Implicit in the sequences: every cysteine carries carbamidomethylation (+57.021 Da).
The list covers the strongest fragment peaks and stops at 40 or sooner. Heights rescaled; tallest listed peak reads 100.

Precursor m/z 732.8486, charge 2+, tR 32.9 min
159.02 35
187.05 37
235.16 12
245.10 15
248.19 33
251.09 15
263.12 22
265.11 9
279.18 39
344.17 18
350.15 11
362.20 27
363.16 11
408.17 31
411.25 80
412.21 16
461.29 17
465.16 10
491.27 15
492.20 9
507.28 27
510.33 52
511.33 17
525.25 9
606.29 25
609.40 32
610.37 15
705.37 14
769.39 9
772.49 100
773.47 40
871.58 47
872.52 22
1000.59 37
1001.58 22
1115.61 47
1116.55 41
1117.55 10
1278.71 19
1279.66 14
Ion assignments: 248.19 (y2); 411.25 (y3); 510.33 (y4); 609.40 (y5); 772.49 (y6); 871.58 (y7); 1000.59 (y8); 1115.61 (y9); 1278.71 (y10); 187.05 (b2); 350.15 (b3); 465.16 (b4); 159.02 (a2); 412.21 (y3 iso1); 511.33 (y4 iso1); 610.37 (y5 iso1); 773.47 (y6 iso1); 872.52 (y7 iso1); 1001.58 (y8 iso1); 1116.55 (y9 iso1); 1279.66 (y10 iso1)
Leading candidate: GEYDEVYVVYTK
Match confidence: 99%
Elemental formula: C68H97N13O23 | Calculated monoisotopic mass: 1463.6820 Da | Precursor mass error: +0.4 ppm | Bonds covered: 9 of 11 | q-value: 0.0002 | Stretches of unproven order: G1-E2, T11-K12

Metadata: Sample conditions: organism: enrichment culture (Acetobacterium wieringae and Comamonas sp.); material: cells; medium: H2/bicarbonate minimal medium; treatment: isoprene; time: 10 days. Proteins were cut into peptides with trypsin. Run on Orbitrap Fusion Lumos, fragmented with HCD. MS2 resolution: low (0.5 m/z tolerance).